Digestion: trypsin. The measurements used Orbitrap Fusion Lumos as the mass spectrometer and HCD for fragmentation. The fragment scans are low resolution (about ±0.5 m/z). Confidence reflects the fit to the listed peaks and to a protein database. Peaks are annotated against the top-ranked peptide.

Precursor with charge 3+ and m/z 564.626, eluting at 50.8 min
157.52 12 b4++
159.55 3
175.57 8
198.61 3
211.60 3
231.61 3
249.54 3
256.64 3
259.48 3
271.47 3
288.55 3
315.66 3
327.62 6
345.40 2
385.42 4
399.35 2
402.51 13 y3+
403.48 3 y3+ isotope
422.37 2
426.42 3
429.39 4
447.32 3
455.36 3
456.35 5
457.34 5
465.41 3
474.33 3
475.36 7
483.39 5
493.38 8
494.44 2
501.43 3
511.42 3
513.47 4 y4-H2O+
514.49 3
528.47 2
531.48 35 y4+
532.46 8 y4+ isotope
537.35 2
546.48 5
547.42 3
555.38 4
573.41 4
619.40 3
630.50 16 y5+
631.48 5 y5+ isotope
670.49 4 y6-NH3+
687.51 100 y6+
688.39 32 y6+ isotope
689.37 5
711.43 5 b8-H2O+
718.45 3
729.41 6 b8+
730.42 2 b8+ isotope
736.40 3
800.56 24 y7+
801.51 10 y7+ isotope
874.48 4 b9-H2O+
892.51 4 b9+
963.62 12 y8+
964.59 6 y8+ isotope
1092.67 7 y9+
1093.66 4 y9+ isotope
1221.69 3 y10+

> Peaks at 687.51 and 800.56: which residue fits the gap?
Gap of 113.05 observed, consistent with residue mass 113.08 for leucine or isoleucine (L/I).

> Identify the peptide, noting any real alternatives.
GVVGGTEEYLGVENLR (99%)

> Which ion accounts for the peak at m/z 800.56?
m/z 800.56 is identified as y7+, representing the last 7 residues (LGVENLR), charge 1+.

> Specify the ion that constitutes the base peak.
The ion y6+ gives the peak at m/z 687.51; it corresponds to the last 6 residues (GVENLR), charge 1+.

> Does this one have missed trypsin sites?
It has none.